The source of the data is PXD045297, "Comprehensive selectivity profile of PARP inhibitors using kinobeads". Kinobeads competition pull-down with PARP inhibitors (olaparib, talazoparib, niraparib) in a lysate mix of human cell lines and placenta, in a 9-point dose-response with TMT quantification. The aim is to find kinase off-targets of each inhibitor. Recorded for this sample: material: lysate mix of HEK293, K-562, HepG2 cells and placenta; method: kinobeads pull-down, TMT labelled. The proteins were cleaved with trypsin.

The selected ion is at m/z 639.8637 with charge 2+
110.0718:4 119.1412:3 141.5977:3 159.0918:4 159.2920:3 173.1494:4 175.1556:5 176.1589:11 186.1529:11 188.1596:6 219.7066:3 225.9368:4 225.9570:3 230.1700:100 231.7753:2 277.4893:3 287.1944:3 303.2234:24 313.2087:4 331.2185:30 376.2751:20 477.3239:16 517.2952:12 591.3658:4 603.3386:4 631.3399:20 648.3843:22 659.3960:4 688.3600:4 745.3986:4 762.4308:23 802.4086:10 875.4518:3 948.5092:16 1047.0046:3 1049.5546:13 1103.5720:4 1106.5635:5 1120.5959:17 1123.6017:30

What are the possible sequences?
(+229.16)-TWNGNTK(+229.16) (confidence 99%)

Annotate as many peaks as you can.
376.2751  y1
477.3239  y2
591.3658  y3
648.3843  y4
762.4308  y5
948.5092  y6
331.2185  b1
517.2952  b2
631.3399  b3
688.3600  b4
802.4086  b5
745.3986  y5-NH3
303.2234  a1
603.3386  a3
159.0918  immonium W
230.1700  whole tag

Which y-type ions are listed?
y1, y2, y3, y4, y5 and y6.

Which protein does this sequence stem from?
Tyrosine-protein kinase Fyn (FYN, P06241), residues 289 to 295.